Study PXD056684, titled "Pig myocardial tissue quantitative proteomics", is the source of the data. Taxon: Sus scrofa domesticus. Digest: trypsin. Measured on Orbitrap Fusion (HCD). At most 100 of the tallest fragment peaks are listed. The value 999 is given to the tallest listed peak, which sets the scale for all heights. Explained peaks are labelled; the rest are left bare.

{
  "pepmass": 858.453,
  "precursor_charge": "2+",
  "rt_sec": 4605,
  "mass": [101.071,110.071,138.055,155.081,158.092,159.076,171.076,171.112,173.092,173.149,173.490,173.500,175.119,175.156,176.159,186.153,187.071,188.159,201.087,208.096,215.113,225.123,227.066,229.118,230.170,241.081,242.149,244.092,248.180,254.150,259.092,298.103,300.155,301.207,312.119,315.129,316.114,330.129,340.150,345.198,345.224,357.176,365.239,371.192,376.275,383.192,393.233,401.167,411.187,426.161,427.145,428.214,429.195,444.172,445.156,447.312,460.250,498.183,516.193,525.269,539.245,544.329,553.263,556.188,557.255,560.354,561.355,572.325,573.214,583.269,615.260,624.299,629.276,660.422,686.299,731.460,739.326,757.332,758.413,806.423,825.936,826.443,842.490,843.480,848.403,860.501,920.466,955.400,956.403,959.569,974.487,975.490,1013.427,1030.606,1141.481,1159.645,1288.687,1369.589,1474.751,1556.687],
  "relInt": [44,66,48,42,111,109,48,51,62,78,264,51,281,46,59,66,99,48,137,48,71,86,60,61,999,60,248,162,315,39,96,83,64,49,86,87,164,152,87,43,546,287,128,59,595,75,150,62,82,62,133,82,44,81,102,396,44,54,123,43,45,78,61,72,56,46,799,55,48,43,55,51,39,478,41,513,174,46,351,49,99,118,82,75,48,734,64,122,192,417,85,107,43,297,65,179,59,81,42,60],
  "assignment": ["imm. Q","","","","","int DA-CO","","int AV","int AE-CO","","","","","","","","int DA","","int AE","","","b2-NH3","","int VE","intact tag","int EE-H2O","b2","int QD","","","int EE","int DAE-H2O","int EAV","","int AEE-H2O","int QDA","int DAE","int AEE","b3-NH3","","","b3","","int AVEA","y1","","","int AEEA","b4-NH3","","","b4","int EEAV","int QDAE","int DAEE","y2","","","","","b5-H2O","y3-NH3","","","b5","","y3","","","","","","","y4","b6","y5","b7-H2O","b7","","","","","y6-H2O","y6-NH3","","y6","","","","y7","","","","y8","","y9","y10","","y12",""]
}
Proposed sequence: LQDAEEAVEAVNAK(+229.16)
Posterior probability: 0.99
PTMs: a TMT 6/10/11-plex tag on K14
Matched intensity: 63%
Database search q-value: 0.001
Measured neutral mass: 1714.891 Da
Order not shown by the fragments: L1-Q2